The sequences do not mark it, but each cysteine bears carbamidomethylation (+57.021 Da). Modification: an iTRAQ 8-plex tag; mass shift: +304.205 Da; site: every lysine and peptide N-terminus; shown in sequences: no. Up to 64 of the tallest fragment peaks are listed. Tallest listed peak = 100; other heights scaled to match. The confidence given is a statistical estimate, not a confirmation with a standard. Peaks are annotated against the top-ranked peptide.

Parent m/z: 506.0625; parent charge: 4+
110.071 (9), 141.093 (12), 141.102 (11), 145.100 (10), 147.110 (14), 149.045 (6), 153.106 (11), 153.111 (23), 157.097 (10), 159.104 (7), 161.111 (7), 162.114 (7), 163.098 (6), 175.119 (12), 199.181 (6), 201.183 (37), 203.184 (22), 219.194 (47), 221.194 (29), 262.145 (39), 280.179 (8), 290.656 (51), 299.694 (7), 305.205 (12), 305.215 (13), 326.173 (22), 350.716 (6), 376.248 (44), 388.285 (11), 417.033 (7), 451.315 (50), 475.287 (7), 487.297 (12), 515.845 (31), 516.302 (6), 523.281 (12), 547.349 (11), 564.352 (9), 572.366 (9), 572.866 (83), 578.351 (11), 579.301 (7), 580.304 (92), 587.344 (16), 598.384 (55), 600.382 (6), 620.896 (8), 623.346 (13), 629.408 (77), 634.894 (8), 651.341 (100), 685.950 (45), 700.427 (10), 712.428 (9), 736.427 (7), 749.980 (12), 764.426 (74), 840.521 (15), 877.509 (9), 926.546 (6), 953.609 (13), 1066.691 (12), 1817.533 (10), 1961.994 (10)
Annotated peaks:
y2²⁺ 299.69
tag ion 305.22
b1 376.25
y1 451.32
y3²⁺ 515.85
b3-CH4SO 516.30
b2 523.28
internal NK 547.35
y4-NH3²⁺ 564.35
y4²⁺ 572.87
b3 580.30
b4-CH4SO 587.34
y2 598.38
y5-NH3²⁺ 620.90
a4 623.35
y5²⁺ 629.41
b4 651.34
y6²⁺ 685.95
b5-CH4SO 700.43
b8²⁺ 712.43
a5 736.43
y8²⁺ 749.98
b5 764.43
b6 877.51
Leading candidate: AM[+15.9949]GALLNKFK (prob. 99%)
Modified residues: oxidation on M2 | Formula: C71[13C]21H157N22[15N]3O22S | Calculated mass: 2020.2271 Da | Matched intensity: 58% | Backbone bonds with an ion: 9 of 9 | Measured neutral mass: 2020.221 Da | Stretches of unproven order: none

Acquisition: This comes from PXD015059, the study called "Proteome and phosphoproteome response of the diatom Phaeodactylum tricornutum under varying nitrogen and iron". The sample is from Phaeodactylum tricornutum. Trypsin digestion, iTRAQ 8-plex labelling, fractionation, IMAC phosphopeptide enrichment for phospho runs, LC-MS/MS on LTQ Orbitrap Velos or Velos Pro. Sample details: material: cells; fraction: fraction 2. Spectrometer: LTQ Orbitrap Velos.